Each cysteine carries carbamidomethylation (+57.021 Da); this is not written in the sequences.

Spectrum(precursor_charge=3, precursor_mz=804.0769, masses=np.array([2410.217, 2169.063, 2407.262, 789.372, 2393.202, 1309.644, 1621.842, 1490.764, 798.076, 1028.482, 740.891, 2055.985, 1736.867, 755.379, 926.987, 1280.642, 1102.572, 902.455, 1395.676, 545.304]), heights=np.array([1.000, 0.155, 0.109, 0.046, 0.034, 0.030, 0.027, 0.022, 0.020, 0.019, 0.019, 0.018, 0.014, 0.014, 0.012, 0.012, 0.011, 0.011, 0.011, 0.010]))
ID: LQLEETDHQK[hydroxyisobutyryl]SILDEELQR
Confidence: speculative, 35%
Peak identities: 545.304 (y4) | 789.372 (y6) | 798.076 (p-H2O^3) | 902.455 (y7) | 1102.572 (y9) | 1395.676 (b11) | 1621.842 (b13) | 1736.867 (b14) | 2055.985 (y16) | 2169.063 (y17) | 2410.217 (p)

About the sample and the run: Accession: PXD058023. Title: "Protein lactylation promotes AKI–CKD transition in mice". Sample: Mus musculus. Conditions of this sample: material: kidney. Protein digestion was performed with trypsin. Measurements were performed with timsTOF Pro as the instrument. The software merged each recognised isotope cluster into one peak at charge 1.